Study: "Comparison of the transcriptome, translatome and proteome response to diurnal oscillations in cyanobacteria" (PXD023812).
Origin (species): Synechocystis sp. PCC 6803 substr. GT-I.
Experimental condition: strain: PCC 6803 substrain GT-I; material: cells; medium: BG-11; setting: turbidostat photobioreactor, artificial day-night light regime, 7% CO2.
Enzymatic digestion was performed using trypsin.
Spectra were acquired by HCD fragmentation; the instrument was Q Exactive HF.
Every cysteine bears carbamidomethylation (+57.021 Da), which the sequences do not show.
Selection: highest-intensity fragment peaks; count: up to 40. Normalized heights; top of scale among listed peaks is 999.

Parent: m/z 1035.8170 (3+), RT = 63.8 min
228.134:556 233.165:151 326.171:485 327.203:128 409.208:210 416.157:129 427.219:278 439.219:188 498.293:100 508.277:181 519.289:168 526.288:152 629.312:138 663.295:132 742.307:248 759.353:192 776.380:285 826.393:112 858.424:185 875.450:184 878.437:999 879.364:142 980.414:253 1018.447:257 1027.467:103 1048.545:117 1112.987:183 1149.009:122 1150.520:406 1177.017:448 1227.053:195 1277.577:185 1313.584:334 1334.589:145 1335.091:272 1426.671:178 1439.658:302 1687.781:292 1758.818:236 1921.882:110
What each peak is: 228.13 [b(2)]; 326.17 [internal PID]; 427.22 [internal PIDT]; 439.22 [y(3)]; 526.29 [internal PIDTV]; 742.31 [y(6)]; 879.36 [y(7)]; 980.41 [y(8)]; 1018.45 [y(18)-NH3++]; 1112.99 [y(20)++]; 1150.52 [y(10)]; 1177.02 [y(22)++]; 1313.58 [y(11)]; 1334.59 [y(25)++]; 1335.09 [y(25)++ isotope]; 1426.67 [y(12)]; 1439.66 [y(27)++]; 1687.78 [y(15)]; 1758.82 [y(16)]; 1921.88 [y(17)]
Call: VQPIDTVGAGDMYAGGFLYGLTHGMDYEK, probability 99%
Modified residues: none
Explained intensity: 58%
Bond coverage: 14 of 28
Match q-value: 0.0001
Taxon: Synechocystis sp.